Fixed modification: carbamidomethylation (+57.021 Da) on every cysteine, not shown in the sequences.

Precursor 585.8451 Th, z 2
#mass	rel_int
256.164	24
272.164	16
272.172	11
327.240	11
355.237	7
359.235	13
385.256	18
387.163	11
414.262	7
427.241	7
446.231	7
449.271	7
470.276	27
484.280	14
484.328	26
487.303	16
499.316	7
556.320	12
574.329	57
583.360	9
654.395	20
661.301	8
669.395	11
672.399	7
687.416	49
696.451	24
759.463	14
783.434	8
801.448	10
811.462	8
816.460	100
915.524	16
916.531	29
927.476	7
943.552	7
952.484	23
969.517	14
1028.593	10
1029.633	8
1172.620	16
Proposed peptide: AALVEISQALR
Conf.: confident, 99%
Alternatives: none
PTMs: none; Formula: C51H91N15O16; Matched intensity: 53%; From protein: Polar localization protein TipN (tipN, A0A0H3C899); Protein positions: 397-407; Order not fixed by the main ion series: A9-R11
Fragment ions: 359.235 y3 | 487.303 y4 | 574.329 y5 | 687.416 y6 | 816.460 y7 | 915.524 y8 | 1028.593 y9 | 256.164 b3 | 355.237 b4 | 484.280 b5 | 470.276 y4-17 | 556.320 y5-18 | 669.395 y6-18 | 327.240 a4
Probable second peptide in the scan: SLWEALPPTR, 2+, precursor 585.32. Ions: 583.360 y5 | 654.395 y6 | 783.434 y7 | 969.517 y8

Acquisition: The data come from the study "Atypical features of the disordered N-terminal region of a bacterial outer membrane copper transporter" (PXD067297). The sample analysed here came from Caulobacter vibrioides NA1000. Sample conditions: strain: NA1000; medium: PYE. Enzymatic digestion was performed using trypsin. Tandem mass spectra were obtained on timsTOF Pro.